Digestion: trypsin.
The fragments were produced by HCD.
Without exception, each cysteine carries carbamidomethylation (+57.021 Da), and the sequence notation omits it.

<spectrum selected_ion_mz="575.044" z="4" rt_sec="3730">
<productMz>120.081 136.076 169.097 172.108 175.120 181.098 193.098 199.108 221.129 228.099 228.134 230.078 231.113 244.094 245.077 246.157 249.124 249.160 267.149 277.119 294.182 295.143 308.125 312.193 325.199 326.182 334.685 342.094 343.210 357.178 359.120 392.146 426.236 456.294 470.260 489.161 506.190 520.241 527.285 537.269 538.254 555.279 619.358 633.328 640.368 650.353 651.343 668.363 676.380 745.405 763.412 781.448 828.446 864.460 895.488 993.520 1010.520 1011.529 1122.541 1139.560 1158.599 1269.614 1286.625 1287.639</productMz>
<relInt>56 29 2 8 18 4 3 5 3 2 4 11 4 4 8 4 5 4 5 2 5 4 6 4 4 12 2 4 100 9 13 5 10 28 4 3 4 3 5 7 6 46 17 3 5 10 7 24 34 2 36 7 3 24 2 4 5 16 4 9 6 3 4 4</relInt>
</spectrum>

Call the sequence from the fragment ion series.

Precursor neutral mass is 2296.147 Da (m/z 575.044, charge state 4+).

y series, C-terminal residue first, counted from water plus a proton (19.018):
y1 175.120: +156.102 = R
y2 246.157: +71.037 = A
y3 343.210: +97.053 = P
y4 456.294: +113.084 = L/I
y5 619.358: +163.064 = Y
y6 676.380: +57.022 = G
y7 763.412: +87.032 = S
y8 864.460: +101.048 = T
y9 1011.529: +147.069 = F
y10 1158.599: +147.070 = F
y11 1287.639: +129.040 = E
Between the last y ion and the whole peptide (MH+): 1009.52 = an unresolved gap

From a start of one proton (1.007), the b ions read from the N-terminal end:
b2 199.108: +198.101 = a mass that would fit P + T
b3 312.193: +113.085 = L/I
b4 426.236: +114.043 = N
b5 555.279: +129.043 = E
b6 668.363: +113.084 = L/I
b7 781.448: +113.085 = L/I
b8 895.488: +114.040 = N
b9 1010.520: +115.032 = D
b10 1139.560: +129.040 = E
b11 1286.625: +147.065 = F

Sequence with mass gaps: <198.101>LNELLNDEFFTSGYLPAR. Mass does not tell L from I, so L stands for either.

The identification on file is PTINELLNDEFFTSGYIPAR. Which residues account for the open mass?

PT accounts for the 198.101 gap (calc. 198.100).
Its calculated mass is 2296.138 Da, and the precursor gives 2296.147.

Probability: 0.99
Peaks accounted for: 175.120 = y1 | 246.157 = y2 | 343.210 = y3 | 172.108 = y3^2 | 456.294 = y4 | 619.358 = y5 | 676.380 = y6 | 763.412 = y7 | 864.460 = y8 | 1011.529 = y9 | 1158.599 = y10 | 1287.639 = y11 | 199.108 = b2 | 312.193 = b3 | 426.236 = b4 | 555.279 = b5 | 668.363 = b6 | 781.448 = b7 | 895.488 = b8 | 1010.520 = b9 | 1139.560 = b10 | 1286.625 = b11 | 325.199 = y3-H2O | 326.182 = y3-NH3 | 745.405 = y7-H2O | 993.520 = y9-H2O | 181.098 = b2-H2O | 294.182 = b3-H2O | 537.269 = b5-H2O | 538.254 = b5-NH3 | 650.353 = b6-H2O | 651.343 = b6-NH3 | 1122.541 = b10-NH3 | 1269.614 = b11-NH3 | 527.285 = a5 | 640.368 = a6 | 169.097 = internal PA | 221.129 = internal FT-CO | 228.134 = internal IN | 230.078 = internal ND | 231.113 = internal FT-H2O | 244.094 = internal NE | 245.077 = internal DE | 249.124 = internal FT | 267.149 = internal FF-CO | 277.119 = internal EF | 295.143 = internal FF | 308.125 = internal SGY | 357.178 = internal INE | 359.120 = internal NDE | 392.146 = internal DEF | 470.260 = internal INEL | 506.190 = internal NDEF | 120.081 = F immonium | 136.076 = Y immonium